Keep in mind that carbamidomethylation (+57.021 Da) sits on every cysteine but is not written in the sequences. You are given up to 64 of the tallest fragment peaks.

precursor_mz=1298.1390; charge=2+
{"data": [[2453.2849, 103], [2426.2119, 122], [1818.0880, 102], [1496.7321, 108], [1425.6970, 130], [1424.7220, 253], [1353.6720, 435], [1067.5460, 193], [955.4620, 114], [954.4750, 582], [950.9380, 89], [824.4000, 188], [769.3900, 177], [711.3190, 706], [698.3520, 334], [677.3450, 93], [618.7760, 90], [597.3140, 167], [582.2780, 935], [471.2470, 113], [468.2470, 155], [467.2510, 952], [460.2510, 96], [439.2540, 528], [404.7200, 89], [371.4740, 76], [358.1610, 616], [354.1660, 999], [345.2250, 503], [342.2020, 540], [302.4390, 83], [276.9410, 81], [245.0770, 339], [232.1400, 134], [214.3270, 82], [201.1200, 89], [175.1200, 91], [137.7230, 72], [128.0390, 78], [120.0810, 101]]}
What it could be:
#1 [Gln->pyro-Glu]-QELLDEIFEAASAQLGQATHDLGR - 99%
PTMs: cyclisation to pyroglutamate on the N-terminus; Molecular formula: C112H175N31O40; Theoretical neutral mass: 2594.2613 Da; Bond coverage: 16 of 23; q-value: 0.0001; Protein match: V-type proton ATPase subunit E (vma-4, Q01278); Protein positions: 92-115; Taxon: Neurospora crassa; Neutral mass: 2594.263 Da; Order taken from the database: Q1-L3, F8-A10, S12-Q14, G16-Q17
Ions assigned:
175.1200 y1
232.1400 y2
345.2250 y3
460.2510 y4
597.3140 y5
698.3520 y6
769.3900 y7
954.4750 y9
1067.5460 y10
1353.6720 y13
677.3450 y13^2+
1424.7220 y14
354.1660 b3
467.2510 b4
582.2780 b5
711.3190 b6
824.4000 b7
439.2540 a4
245.0770 internal DE
342.2020 internal LLD
358.1610 internal LDE
471.2470 internal ELLD
120.0810 immonium F

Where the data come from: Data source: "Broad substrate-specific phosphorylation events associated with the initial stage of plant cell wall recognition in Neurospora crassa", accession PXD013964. Sample organism: Neurospora crassa. Sample details: strain: FGSC 2489; genotype: wild type; medium: Vogel's salts, pre-grown on 2% sucrose; treatment: D-xylose; dose: 2 mM; time: 2 minute. Protein digestion was performed with trypsin. The mass spectrometer was Q Exactive.